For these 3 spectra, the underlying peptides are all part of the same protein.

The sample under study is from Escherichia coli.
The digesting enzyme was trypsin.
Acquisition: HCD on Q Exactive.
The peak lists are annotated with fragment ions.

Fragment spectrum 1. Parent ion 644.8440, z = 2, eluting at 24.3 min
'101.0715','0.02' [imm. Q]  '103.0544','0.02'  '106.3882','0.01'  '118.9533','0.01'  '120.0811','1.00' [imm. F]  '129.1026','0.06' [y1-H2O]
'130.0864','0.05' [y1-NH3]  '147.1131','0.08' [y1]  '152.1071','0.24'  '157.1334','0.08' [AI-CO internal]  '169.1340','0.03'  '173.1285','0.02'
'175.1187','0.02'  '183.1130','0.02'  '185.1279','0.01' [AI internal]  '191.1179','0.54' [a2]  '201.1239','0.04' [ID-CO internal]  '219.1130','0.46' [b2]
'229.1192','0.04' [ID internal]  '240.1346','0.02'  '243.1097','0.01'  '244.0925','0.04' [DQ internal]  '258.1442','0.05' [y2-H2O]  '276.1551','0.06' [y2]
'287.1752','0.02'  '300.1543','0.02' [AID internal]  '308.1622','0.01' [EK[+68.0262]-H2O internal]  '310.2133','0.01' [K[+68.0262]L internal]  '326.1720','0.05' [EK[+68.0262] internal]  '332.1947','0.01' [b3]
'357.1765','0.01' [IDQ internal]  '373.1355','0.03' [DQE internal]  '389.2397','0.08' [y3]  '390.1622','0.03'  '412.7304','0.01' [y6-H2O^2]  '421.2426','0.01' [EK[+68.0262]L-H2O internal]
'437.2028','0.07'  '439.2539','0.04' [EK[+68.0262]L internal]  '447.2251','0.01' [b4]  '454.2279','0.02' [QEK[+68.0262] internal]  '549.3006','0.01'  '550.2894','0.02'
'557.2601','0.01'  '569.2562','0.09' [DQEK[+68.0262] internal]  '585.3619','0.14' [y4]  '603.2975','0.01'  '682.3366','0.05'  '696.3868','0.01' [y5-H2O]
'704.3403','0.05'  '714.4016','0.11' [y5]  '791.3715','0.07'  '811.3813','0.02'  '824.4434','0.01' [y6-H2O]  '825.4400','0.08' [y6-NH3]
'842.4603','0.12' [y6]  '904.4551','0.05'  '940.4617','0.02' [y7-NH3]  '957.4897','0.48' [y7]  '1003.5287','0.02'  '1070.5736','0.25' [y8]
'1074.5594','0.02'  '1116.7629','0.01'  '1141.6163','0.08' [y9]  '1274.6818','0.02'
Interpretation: FAIDQEK[+68.0262]LEK (confidence 0.99)

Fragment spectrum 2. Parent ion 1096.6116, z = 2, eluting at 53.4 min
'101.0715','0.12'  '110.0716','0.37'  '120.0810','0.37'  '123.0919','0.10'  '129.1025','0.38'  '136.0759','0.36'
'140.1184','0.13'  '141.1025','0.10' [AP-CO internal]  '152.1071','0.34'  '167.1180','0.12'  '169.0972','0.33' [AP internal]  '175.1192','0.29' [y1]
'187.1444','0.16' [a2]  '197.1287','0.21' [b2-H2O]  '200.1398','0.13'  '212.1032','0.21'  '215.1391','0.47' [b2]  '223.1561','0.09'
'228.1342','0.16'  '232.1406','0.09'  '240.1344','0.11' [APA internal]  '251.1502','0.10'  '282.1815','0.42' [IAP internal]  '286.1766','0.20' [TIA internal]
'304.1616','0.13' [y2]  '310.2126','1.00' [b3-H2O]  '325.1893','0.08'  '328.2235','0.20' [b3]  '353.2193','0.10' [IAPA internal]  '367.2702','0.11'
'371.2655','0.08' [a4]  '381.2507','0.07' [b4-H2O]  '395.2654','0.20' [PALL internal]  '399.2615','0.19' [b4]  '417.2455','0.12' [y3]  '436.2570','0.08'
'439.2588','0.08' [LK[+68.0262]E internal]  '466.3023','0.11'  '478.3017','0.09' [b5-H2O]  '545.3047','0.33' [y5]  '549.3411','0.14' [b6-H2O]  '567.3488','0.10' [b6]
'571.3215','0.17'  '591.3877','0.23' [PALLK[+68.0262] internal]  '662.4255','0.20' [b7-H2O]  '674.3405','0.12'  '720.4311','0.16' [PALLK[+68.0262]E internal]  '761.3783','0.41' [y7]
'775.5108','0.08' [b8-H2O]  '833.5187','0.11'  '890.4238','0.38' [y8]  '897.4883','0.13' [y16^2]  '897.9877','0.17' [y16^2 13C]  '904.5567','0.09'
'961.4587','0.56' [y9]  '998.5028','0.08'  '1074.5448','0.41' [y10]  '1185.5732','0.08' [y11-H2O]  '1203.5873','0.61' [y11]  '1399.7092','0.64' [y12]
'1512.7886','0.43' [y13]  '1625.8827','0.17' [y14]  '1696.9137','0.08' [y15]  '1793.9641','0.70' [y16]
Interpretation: LTIAPALLK[+68.0262]ELAESEGAIER (confidence 0.99)

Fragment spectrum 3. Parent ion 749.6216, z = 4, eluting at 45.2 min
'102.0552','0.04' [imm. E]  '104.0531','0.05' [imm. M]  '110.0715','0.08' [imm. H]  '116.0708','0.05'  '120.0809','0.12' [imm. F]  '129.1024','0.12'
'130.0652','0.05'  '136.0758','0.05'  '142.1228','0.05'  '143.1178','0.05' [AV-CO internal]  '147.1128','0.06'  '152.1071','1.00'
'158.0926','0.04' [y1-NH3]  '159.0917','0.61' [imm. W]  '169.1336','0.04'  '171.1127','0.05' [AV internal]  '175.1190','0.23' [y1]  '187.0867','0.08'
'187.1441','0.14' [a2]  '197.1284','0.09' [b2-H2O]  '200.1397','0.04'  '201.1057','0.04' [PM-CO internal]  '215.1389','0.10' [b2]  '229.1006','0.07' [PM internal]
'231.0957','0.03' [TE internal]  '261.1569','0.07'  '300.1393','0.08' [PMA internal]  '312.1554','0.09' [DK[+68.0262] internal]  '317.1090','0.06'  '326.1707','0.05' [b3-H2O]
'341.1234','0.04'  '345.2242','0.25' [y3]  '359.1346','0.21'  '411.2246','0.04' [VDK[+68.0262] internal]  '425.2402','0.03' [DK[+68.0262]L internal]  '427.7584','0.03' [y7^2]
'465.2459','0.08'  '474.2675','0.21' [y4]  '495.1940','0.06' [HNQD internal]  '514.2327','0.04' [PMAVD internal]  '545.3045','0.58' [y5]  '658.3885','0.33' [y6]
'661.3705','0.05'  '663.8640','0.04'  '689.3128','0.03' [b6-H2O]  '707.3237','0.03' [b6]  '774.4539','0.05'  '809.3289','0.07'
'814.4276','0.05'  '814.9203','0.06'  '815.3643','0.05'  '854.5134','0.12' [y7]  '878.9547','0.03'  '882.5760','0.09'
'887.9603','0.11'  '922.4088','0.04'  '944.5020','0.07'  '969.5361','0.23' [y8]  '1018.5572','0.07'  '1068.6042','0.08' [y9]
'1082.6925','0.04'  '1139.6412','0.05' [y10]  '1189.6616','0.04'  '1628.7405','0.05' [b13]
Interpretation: ITESEFLWQHNQDPMAVDK[+68.0262]LAEGIR (confidence 0.99)

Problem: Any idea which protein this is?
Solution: Transaldolase B (talB, P0A871).

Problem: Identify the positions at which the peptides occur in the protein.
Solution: LTIAPALLKELAESEGAIER (242-261), ITESEFLWQHNQDPMAVDKLAEGIR (276-300), FAIDQEKLEK (302-311).

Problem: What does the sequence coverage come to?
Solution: Coverage: 55 of 317 residues, 17%.